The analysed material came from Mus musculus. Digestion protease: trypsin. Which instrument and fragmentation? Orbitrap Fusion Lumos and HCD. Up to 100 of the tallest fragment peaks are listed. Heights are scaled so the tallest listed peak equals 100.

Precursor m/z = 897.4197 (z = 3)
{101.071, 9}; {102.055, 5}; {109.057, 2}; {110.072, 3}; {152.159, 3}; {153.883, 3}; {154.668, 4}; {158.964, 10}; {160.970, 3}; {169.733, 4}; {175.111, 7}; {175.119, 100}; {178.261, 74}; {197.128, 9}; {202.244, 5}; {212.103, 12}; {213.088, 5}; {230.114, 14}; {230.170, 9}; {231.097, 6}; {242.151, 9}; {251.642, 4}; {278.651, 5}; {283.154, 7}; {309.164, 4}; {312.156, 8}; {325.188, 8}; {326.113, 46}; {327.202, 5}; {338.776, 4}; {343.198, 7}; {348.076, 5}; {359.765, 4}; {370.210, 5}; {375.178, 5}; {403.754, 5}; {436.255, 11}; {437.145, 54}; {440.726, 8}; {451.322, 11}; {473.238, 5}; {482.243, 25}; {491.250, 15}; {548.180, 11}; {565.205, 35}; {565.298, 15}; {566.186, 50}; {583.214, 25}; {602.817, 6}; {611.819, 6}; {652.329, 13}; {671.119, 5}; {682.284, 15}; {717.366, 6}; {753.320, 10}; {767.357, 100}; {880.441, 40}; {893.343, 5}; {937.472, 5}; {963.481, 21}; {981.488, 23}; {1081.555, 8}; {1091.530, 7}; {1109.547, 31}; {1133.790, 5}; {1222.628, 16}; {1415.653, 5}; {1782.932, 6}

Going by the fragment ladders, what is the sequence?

With m/z 897.4197 and charge 3+, the precursor has a neutral mass of 2689.237 Da.

y ladder, starting at 19.018 for water plus a proton, read from the C-terminus:
y1 175.119: +156.101 = R
y2 326.113: +150.994 = C(+47.98)
y4 583.214: +257.101 = a gap, perhaps A + W, or C(+57.02) + P, or E + Q
y5 682.284: +99.070 = V
y6 753.320: +71.036 = A
How far from the last y ion to MH+? 1936.92 = a gap of unknown composition

Start at 1.007 (a proton) and follow the b series from the N-terminus:
b1 436.255: +435.248 = M with the terminal +304.21
b2 565.298: +129.043 = E
b3 652.329: +87.031 = S
b4 767.357: +115.028 = D
b5 880.441: +113.084 = L/I
b6 981.488: +101.047 = T
b7 1109.547: +128.059 = Q
b8 1222.628: +113.081 = L/I

Given the precursor mass, the b ion at 1222.628 and the y ion at 753.320 break bonds that are 715.30 apart: a gap of unknown composition

Combined: (+304.21)-MESDLTQL<gap 715.30>AV<gap 257.101>C(+47.98)R. These steps give only the mass of each gap. Leu and Ile weigh the same, so both are written L.

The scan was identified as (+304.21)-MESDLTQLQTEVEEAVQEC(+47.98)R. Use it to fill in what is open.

The gap of 715.30 is QTEVEE, calculated 715.302.
The gap of 257.101 is QE, calculated 257.101.
Its calculated mass is 2689.238 Da, and the precursor gives 2689.237.

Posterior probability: 90%
Explained peaks: y_1+ 175.119, y_2+ 326.113, y_4+ 583.214, y_5+ 682.284, y_6+ 753.320, b_1+ 436.255, b_2+ 565.298, b_3+ 652.329, b_4+ 767.357, b_5+ 880.441, b_6+ 981.488, b_7+ 1109.547, b_8+ 1222.628, y_3-H2O+ 437.145, y_4-H2O+ 565.205, y_4-NH3+ 566.186, b_6-H2O+ 963.481, b_7-H2O+ 1091.530, a_7+ 1081.555, int. TQ-H2O 212.103, int. TE-H2O 213.088, int. TQ 230.114, int. TE 231.097, int. QL 242.151, int. LTQ-H2O 325.188, int. LTQ 343.198, int. QLQ 370.210, Imm-Q 101.071, Imm-E 102.055